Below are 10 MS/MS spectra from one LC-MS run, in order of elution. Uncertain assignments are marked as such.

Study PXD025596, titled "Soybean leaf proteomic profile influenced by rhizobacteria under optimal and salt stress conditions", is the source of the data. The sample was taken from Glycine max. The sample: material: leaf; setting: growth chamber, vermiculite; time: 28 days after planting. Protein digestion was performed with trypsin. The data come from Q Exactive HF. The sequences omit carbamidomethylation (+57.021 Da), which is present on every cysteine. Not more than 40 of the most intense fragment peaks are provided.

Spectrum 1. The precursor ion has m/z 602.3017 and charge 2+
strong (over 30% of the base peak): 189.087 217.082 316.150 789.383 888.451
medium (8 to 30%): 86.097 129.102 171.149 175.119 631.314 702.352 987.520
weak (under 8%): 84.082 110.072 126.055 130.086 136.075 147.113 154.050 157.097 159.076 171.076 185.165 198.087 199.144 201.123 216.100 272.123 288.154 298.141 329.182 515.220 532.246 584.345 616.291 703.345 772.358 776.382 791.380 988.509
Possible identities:
1. SEVVSAVNNER [very high]
Intensity explained: 77%
Bonds covered: 7 of 10
Peak assignments: 175.119 -> y1 | 532.246 -> y4 | 631.314 -> y5 | 702.352 -> y6 | 789.383 -> y7 | 888.451 -> y8 | 987.520 -> y9 | 217.082 -> b2 | 316.150 -> b3 | 515.220 -> y4-NH3 | 772.358 -> y7-NH3 | 298.141 -> b3-H2O | 189.087 -> a2 | 288.154 -> a3 | 159.076 -> internal SA | 171.149 -> internal VV-CO | 199.144 -> internal VV

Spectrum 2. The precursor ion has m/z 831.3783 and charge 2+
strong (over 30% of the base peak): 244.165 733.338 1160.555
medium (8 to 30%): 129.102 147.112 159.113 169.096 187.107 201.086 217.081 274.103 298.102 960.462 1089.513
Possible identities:
1. VSEGEAEQVSDSEAPK [high]
Intensity explained: 94%
Bonds covered: 7 of 15
Taxon: Glycine max
Peak assignments: 147.112 -> y1 | 244.165 -> y2 | 733.338 -> y7 | 960.462 -> y9 | 1089.513 -> y10 | 1160.555 -> y11 | 187.107 -> b2 | 129.102 -> y1-H2O | 169.096 -> b2-H2O | 159.113 -> a2 | 201.086 -> internal EA | 217.081 -> internal SE | 274.103 -> internal SEG

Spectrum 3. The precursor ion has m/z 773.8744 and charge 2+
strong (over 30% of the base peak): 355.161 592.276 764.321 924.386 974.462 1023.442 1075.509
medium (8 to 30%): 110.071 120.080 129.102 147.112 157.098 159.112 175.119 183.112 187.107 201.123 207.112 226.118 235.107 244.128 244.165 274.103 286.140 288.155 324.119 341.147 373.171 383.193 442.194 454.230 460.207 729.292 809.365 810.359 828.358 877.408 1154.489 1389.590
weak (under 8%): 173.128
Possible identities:
1. GDISVTPIGDGCEVK [very high]
Intensity explained: 58%
Bonds covered: 8 of 14
Taxon: Glycine max
Peak assignments: 147.112 -> y1 | 592.276 -> y5 | 764.321 -> y7 | 877.408 -> y8 | 974.462 -> y9 | 1075.509 -> y10 | 286.140 -> b3 | 373.171 -> b4 | 129.102 -> y1-H2O | 355.161 -> b4-H2O | 454.230 -> b5-H2O | 159.112 -> internal SV-CO | 173.128 -> internal IS-CO | 183.112 -> internal IS-H2O | 187.107 -> internal SV | 201.123 -> internal IS | 288.155 -> internal SVT | 383.193 -> internal PIGD

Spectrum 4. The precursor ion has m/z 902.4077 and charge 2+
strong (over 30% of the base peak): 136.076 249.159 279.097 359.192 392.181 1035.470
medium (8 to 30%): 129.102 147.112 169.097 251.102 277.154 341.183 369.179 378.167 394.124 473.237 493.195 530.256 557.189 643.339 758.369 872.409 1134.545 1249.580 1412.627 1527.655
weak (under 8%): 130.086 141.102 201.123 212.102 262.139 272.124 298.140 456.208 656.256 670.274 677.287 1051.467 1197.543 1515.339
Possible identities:
1. IYDYDVYNDLGNPDK [very high]
Intensity explained: 92%
Bonds covered: 13 of 14
Peak assignments: 147.112 -> y1 | 262.139 -> y2 | 359.192 -> y3 | 473.237 -> y4 | 530.256 -> y5 | 643.339 -> y6 | 758.369 -> y7 | 872.409 -> y8 | 1035.470 -> y9 | 1134.545 -> y10 | 1249.580 -> y11 | 1412.627 -> y12 | 1527.655 -> y13 | 277.154 -> b2 | 392.181 -> b3 | 670.274 -> b5 | 129.102 -> y1-H2O | 130.086 -> y1-NH3 | 341.183 -> y3-H2O | 456.208 -> y4-NH3 | 249.159 -> a2 | 212.102 -> internal NP | 251.102 -> internal YD-CO | 279.097 -> internal YD | 378.167 -> internal YDV | 394.124 -> internal DYD | 493.195 -> internal DYDV | 557.189 -> internal YDYD | 136.076 -> immonium Y

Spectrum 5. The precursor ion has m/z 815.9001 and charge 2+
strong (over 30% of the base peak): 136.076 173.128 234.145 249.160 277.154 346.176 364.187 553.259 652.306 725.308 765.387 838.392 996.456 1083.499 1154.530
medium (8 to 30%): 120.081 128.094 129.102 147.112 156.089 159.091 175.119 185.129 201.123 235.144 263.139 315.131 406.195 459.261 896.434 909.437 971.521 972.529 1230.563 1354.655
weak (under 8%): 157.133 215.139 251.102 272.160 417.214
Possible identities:
1. LYSIASSAIGDFGDSK [low]
2. LYSIASSALGDFGDSK [low]
The I/L forms fit the peaks equally well.
Peak assignments, assuming the first: 147.112 -> y1 | 234.145 -> y2 | 406.195 -> y4 | 553.259 -> y5 | 725.308 -> y7 | 838.392 -> y8 | 909.437 -> y9 | 996.456 -> y10 | 1083.499 -> y11 | 1154.530 -> y12 | 1354.655 -> y14 | 277.154 -> b2 | 364.187 -> b3 | 129.102 -> y1-H2O | 346.176 -> b3-H2O | 459.261 -> b4-H2O | 249.160 -> a2 | 157.133 -> internal IA-CO | 173.128 -> internal SI-CO | 185.129 -> internal IA | 201.123 -> internal SI | 251.102 -> internal YS | 272.160 -> internal SIA | 120.081 -> immonium F | 136.076 -> immonium Y

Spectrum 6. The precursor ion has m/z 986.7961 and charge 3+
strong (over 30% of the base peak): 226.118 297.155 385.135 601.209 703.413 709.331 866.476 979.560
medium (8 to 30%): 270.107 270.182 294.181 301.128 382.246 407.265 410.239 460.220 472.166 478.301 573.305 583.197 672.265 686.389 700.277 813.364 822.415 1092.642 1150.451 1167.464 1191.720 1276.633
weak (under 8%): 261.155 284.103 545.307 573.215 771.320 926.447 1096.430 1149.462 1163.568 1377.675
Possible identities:
1. WNYDGSSTGQAPGDDSEVILYPQAIFK [high]
Intensity explained: 71%
Bonds covered: 11 of 26
Peak assignments: 294.181 -> y2 | 407.265 -> y3 | 478.301 -> y4 | 703.413 -> y6 | 866.476 -> y7 | 979.560 -> y8 | 1092.642 -> y9 | 1191.720 -> y10 | 301.128 -> b2 | 1096.430 -> b10 | 1167.464 -> b11 | 686.389 -> y6-NH3 | 284.103 -> b2-NH3 | 1149.462 -> b11-H2O | 1150.451 -> b11-NH3 | 226.118 -> internal PQ | 270.107 -> internal PGD | 297.155 -> internal QAP | 385.135 -> internal PGDD | 410.239 -> internal PQAI | 460.220 -> internal YPQA | 472.166 -> internal PGDDS | 601.209 -> internal PGDDSE

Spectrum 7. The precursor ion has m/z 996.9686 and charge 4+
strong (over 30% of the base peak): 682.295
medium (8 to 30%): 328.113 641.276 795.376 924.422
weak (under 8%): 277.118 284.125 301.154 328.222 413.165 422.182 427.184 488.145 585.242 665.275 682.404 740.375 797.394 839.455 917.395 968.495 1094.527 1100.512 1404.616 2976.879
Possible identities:
1. LITPEGEVEFECPDDVFIVDKAEEEGIELPYSCR [high]
Intensity explained: 91%
Bonds covered: 11 of 33
Taxon: Glycine max
Peak assignments: 422.182 -> y3 | 585.242 -> y4 | 682.295 -> y5 | 795.376 -> y6 | 924.422 -> y7 | 1094.527 -> y9 | 328.222 -> b3 | 740.375 -> b7 | 839.455 -> b8 | 968.495 -> b9 | 1404.616 -> b12 | 284.125 -> y4-H2O^2+ | 665.275 -> y5-NH3 | 277.118 -> internal EF | 328.113 -> internal PDD | 413.165 -> internal PEGE | 427.184 -> internal PDDV | 488.145 -> internal CPDD | 641.276 -> internal PEGEVE

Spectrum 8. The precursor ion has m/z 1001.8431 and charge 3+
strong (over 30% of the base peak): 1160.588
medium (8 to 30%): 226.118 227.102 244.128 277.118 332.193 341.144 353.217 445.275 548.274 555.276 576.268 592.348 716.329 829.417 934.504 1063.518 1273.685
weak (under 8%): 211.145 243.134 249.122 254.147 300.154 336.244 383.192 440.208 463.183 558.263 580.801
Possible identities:
1. FEEGIIGTPQLTDSLEIPENVEFLGQK [high]
Intensity explained: 83%
Bonds covered: 9 of 26
Taxon: Glycine max
Peak assignments: 332.193 -> y3 | 445.275 -> y4 | 592.348 -> y5 | 934.504 -> y8 | 1160.588 -> y10 | 580.801 -> y10^2+ | 1273.685 -> y11 | 277.118 -> b2 | 463.183 -> b4 | 576.268 -> b5 | 558.263 -> b5-H2O | 829.417 -> b8-H2O | 249.122 -> a2 | 548.274 -> a5 | 211.145 -> internal IP | 226.118 -> internal PQ | 227.102 -> internal PE | 243.134 -> internal LE | 300.154 -> internal EGI | 341.144 -> internal PEN | 555.276 -> internal PQLTD | 716.329 -> internal PENVEF

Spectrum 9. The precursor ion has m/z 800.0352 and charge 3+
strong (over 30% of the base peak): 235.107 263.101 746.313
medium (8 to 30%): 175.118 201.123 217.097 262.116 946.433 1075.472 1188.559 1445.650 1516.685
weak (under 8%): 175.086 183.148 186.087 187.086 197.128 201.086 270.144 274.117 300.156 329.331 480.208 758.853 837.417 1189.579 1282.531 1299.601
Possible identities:
1. DFFNASSLAEQLESIHESMDK [high]
Intensity explained: 78%
Bonds covered: 8 of 20
Taxon: Glycine max
Peak assignments: 480.208 -> y4 | 746.313 -> y6 | 946.433 -> y8 | 1075.472 -> y9 | 1188.559 -> y10 | 1445.650 -> y12 | 1516.685 -> y13 | 758.853 -> y13^2+ | 263.101 -> b2 | 1299.601 -> y11-NH3 | 235.107 -> a2 | 186.087 -> internal NA | 201.086 -> internal AE | 201.123 -> internal SL | 262.116 -> internal FN

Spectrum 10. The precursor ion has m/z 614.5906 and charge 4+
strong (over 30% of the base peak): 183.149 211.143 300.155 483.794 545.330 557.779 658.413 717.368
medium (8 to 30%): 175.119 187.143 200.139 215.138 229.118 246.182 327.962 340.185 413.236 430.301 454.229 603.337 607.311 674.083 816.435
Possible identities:
1. LTPGHHM[+15.9949]QLTVPLENLIDALVK [low]
Peak assignments: 246.182 -> y2 | 430.301 -> y4 | 545.330 -> y5 | 658.413 -> y6 | 215.138 -> b2 | 557.779 -> b10-H2O^2+ | 607.311 -> b11-H2O^2+ | 187.143 -> a2 | 300.155 -> internal IDA | 340.185 -> internal PLE | 454.229 -> internal PLEN